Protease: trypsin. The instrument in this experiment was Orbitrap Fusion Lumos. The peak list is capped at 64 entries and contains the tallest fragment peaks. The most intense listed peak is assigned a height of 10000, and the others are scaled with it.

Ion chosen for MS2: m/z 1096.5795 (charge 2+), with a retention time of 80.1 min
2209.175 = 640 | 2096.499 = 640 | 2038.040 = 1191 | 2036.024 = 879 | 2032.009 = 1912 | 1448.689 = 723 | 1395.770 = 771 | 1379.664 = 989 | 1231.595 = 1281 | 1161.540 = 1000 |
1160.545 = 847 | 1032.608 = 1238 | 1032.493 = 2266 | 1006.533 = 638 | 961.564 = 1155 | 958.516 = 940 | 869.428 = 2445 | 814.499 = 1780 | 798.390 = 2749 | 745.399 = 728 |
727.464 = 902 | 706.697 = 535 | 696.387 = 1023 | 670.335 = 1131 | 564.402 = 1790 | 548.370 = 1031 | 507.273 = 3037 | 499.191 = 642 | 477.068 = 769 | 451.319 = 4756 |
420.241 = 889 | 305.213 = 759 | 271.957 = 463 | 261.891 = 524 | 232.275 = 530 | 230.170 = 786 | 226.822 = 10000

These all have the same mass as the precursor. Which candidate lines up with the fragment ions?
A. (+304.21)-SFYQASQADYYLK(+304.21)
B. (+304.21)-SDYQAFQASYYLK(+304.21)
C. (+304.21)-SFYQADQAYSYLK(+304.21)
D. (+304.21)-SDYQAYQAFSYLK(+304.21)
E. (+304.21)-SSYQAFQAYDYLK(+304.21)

(D)
Ion types: b and y; matched: 3 for A, 7 for B, 4 for C, 13 for D and 3 for E.

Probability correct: 99%
What each peak is: {"y1": 451.319, "b2": 507.273, "b4": 798.390, "b5": 869.428, "b6": 1032.493, "y2": 564.402, "y4": 814.499, "b8": 1231.595, "y6": 1032.608, "y5": 961.564, "b3": 670.335, "b7 isotope": 1161.540, "y3": 727.464, "b7": 1160.545, "cleaved tag": 305.213}